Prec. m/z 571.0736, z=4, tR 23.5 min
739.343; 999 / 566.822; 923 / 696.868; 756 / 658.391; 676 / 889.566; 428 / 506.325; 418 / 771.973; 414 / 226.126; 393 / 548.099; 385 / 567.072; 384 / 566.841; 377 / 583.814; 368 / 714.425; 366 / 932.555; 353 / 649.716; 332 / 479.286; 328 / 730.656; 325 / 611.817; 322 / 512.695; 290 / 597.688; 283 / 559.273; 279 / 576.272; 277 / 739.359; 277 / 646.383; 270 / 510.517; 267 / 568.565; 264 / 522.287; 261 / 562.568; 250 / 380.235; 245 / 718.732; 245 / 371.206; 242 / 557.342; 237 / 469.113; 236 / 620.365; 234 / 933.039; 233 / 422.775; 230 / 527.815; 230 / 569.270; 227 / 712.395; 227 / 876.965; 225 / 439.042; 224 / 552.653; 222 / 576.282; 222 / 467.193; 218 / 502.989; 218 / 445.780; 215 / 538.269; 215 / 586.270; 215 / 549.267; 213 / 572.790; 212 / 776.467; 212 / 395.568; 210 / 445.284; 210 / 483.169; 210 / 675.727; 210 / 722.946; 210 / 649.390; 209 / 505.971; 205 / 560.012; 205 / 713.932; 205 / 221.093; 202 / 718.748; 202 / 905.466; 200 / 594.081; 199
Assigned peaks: y6+ (739.34), parent-NH3++++ (566.82), y12++ (696.87), b11++ (658.39), b7+ (889.57), b13++ (771.97), parent-NH3++++ iso1 (567.07), y10++ (583.81), b16++ (932.56), b6-NH3++ (380.24), y5+ (576.28), b6+ (776.47), b7++ (445.28), b11-H2O++ (649.39), b12-NH3++ (713.93)
Peptide matches:
1. KSLRKYLPESLKVYGTVYH (0.90)
Chemical formula: C107H169N27O28 | Calculated mass: 2280.2630 Da | Precursor error: +1.0 ppm | Share of listed intensity explained: 35% | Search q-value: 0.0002 | Organism: Mus musculus | Stretches of unproven order: K1-Y6, P8-E9, S10-L11, K12-V13, G15-T16, V17-H19

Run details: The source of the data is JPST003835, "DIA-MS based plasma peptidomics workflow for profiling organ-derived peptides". The biological material was derived from Mus musculus. The peptides were measured without protease digestion. Instrument: timsTOF HT.